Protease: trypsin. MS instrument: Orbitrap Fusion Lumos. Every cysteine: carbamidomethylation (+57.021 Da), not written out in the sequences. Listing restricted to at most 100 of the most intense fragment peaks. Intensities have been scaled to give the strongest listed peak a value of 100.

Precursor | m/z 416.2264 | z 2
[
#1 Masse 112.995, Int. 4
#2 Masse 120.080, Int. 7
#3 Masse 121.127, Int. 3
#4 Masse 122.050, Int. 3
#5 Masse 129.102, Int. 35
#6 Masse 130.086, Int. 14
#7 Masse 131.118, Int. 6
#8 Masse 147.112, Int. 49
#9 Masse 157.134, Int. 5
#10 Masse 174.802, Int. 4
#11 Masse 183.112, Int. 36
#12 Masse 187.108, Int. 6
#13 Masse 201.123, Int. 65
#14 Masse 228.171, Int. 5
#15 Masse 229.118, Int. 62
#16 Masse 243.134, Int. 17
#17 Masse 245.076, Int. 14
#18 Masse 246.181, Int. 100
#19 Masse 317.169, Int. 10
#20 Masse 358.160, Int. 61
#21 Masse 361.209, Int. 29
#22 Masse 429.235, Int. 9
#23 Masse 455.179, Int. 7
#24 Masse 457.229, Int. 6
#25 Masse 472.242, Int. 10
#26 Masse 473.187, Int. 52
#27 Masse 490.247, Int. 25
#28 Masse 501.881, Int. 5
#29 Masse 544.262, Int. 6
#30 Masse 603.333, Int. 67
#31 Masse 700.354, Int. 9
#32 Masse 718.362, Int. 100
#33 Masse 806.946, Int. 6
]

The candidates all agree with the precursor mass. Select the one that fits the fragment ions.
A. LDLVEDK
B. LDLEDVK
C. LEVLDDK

Pick B, LDLEDVK. Matched ions (b and y): 5 for A, 7 for B and 4 for C.

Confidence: 0.99
Matched peaks:
ion	m/z
y1-H2O	129.102
y1-NH3	130.086
y1	147.112
a2	201.123
y2-H2O	228.171
b2	229.118
internal-LE	243.134
internal-ED	245.076
y2	246.181
internal-DLE	358.160
y3	361.209
internal-LEDV	457.229
y4-H2O	472.242
internal-DLED	473.187
y4	490.247
y5	603.333
y6-H2O	700.354
y6	718.362